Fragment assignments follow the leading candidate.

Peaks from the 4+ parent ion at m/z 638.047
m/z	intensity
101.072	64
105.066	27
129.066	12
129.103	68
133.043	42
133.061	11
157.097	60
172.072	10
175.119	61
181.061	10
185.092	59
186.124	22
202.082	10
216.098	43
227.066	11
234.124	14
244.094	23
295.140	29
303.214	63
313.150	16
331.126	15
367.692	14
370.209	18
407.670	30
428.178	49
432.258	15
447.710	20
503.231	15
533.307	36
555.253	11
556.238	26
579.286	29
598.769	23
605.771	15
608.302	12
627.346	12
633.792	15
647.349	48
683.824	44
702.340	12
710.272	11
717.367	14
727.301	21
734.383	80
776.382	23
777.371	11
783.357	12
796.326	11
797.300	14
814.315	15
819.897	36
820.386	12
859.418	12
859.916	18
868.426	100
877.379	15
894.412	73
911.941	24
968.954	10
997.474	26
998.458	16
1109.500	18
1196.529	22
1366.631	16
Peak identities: {"175.119": "y1", "303.214": "y2", "432.258": "y3", "533.307": "y4", "647.349": "y5", "734.383": "y6", "367.692": "y6^2", "894.412": "y7", "447.710": "y7^2", "1109.500": "y9", "555.253": "y9^2", "1196.529": "y10", "598.769": "y10^2", "1366.631": "y12", "683.824": "y12^2", "776.382": "y14^2", "819.897": "y15^2", "868.426": "y16^2", "579.286": "y16^3", "911.941": "y17^2", "608.302": "y17^3", "968.954": "y18^2", "997.474": "y19^2", "185.092": "b2", "313.150": "b3", "428.178": "b4", "556.238": "b5", "727.301": "b7", "877.379": "y7-NH3", "503.231": "y8-NH3^2", "859.418": "y16-H2O^2", "859.916": "y16-NH3^2", "295.140": "b3-H2O", "710.272": "b7-NH3", "796.326": "b8-H2O", "797.300": "b8-NH3", "157.097": "a2", "633.792": "p-NH3^4", "172.072": "int(GN)", "186.124": "int(GK)", "202.082": "int(NS)", "216.098": "int(SQ)", "244.094": "int(QD)", "331.126": "int(SQD)", "370.209": "int(PSGK)", "101.072": "immonium Q", "133.043": "immonium C(cam)"}
Potential peptides:
* PSQDQGNSPSGKGLSSQC(cam)SNTEKR, probability 99%
PTMs: carbamidomethylation on C18
Molecular formula: C99H165N35O42S
Monoisotopic mass: 2548.1572 Da
Matched intensity: 83%
Protein match: Semenogelin-2 (SEMG2, Q02383)
Taxon: Homo sapiens
Order not shown by the fragments: P1-S2, G11-K12, G13-L14, S16-Q17

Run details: Organism: Homo sapiens. Recorded for this sample: material: ejaculated spermatozoa. Fragmented by HCD.